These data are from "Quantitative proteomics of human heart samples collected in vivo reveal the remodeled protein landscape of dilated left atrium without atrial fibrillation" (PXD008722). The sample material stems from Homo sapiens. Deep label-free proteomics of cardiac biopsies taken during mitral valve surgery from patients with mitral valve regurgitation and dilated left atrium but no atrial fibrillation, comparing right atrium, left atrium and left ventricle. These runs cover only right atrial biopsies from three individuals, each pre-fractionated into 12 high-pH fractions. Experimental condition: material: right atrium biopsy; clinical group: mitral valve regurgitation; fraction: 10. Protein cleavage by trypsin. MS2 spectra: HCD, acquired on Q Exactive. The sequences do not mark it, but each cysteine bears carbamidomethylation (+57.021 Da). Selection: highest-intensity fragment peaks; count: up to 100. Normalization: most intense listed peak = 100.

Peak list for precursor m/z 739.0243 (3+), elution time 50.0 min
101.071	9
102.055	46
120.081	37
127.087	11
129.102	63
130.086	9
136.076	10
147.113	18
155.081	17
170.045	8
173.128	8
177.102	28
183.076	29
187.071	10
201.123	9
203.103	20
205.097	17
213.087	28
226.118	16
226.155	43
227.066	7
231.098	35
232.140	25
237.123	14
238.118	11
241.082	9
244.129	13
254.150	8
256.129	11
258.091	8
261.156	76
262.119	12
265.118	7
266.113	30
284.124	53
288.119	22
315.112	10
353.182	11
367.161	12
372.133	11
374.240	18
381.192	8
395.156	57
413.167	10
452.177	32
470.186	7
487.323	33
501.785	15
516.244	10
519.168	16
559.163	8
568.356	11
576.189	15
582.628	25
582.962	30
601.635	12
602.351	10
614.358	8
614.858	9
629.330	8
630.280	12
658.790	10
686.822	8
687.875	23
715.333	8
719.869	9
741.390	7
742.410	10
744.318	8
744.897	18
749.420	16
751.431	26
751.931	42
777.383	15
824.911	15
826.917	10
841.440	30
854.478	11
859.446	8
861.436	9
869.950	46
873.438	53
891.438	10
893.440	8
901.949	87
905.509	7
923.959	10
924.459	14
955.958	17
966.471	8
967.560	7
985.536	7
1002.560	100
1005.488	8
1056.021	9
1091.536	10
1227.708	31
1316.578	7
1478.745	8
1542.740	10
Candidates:
* [Gln->pyro-Glu]-QATEGPCNM[Oxidation]PKPGVFDLINK [almost certain, 99%]
Modifications: cyclisation to pyroglutamate on the N-terminus and oxidation on M9
Explained intensity: 68%
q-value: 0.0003
Protein match: Enoyl-CoA delta isomerase 2 (ECI2, O75521)
Order not shown by the fragments: Q1-A2, P10-K11, G13-V14
Peak assignments: 1002.56 [y9], 901.95 [y16++], 261.16 [y2], 129.10 [y1-H2O], 395.16 [b4-H2O], 284.12 [b3], 873.44 [y15++], 102.06 [Imm-E], 869.95 [y16-CH4SO++], 226.16 [internal PK], 120.08 [Imm-F], 231.10 [internal TE], 487.32 [y4], 452.18 [b5-H2O], 1227.71 [y11], 841.44 [y15-CH4SO++], 266.11 [b3-H2O], 183.08 [b2], 213.09 [internal TE-H2O], 687.88 [y12++], 288.12 [internal TEG], 203.10 [internal TE-CO], 744.90 [y13++], 374.24 [y3], 147.11 [y1], 155.08 [a2], 519.17 [internal PCNM[Oxidation]], 749.42 [y6], 501.79 [y9++], 824.91 [y14++], 244.13 [y2-NH3], 256.13 [a3], 372.13 [internal PCN], 187.07 [internal EG], 602.35 [y5], 315.11 [internal GPC], 516.24 [internal PGVFD], 413.17 [b4], 614.86 [y11++ iso1], 130.09 [y1-NH3], 101.07 [Imm-Q], 893.44 [y16-NH3++], 614.36 [y11++], 629.33 [internal PGVFDL], 966.47 [y17++], 258.09 [internal PC], 254.15 [internal PGV], 744.32 [internal PCNM[Oxidation]PK], 905.51 [y8], 470.19 [b5], 985.54 [y9-NH3]